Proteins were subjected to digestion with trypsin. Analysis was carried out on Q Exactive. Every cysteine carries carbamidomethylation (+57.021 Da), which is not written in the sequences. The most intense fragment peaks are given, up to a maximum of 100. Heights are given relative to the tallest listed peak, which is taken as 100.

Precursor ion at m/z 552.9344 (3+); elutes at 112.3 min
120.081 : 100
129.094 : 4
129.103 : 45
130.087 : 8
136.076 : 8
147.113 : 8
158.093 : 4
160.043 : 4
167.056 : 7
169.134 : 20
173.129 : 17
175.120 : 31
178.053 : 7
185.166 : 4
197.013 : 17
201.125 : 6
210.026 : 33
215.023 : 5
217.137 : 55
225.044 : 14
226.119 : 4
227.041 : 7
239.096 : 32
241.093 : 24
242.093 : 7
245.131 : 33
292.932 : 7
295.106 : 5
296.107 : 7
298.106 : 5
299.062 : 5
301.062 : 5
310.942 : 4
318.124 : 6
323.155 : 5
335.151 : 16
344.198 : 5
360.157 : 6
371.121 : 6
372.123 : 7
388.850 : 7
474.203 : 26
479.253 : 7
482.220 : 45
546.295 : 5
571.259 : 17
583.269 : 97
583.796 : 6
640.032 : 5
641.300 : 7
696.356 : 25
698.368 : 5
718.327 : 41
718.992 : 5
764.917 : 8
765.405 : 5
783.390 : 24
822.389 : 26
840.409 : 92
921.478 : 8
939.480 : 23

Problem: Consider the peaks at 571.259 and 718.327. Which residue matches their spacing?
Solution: Gap: 147.068 | Match: phenylalanine (F) | Residue mass: 147.068

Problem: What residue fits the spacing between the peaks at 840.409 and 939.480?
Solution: The residue mass of valine (V) is 99.068, which matches the gap of 99.071.

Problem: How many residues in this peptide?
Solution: Peptide length = 14 residues.

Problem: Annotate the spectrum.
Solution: 175.120 y1 +R; 335.151 y2 +C; 482.220 y3 +F; 583.269 y4 +T; 696.356 y5 +L; 783.390 y6 +S; 840.409 y7 +G; 939.480 y8 +V; 245.131 b2 +IM; 474.203 b4 +ND; 571.259 b5 +P; 718.327 b6 +F; 158.093 y1-NH3; 318.124 y2-NH3; 822.389 y7-H2O; 921.478 y8-H2O; 583.796 y10-NH3 2+; 641.300 y11-NH3 2+; 217.137 a2; 173.129 SL-CO internal; 201.125 SL internal; 344.198 PFV internal; 360.157 DPF internal; 120.081 immonium F

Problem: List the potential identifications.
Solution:
1. IMNDPFVGSLTFCR (99%)

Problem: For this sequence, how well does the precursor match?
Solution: The m/z calculates to 552.9339, so the error is +0.8 ppm.

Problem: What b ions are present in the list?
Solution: b2, b4, b5 and b6.

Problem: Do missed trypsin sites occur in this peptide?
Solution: No site was missed.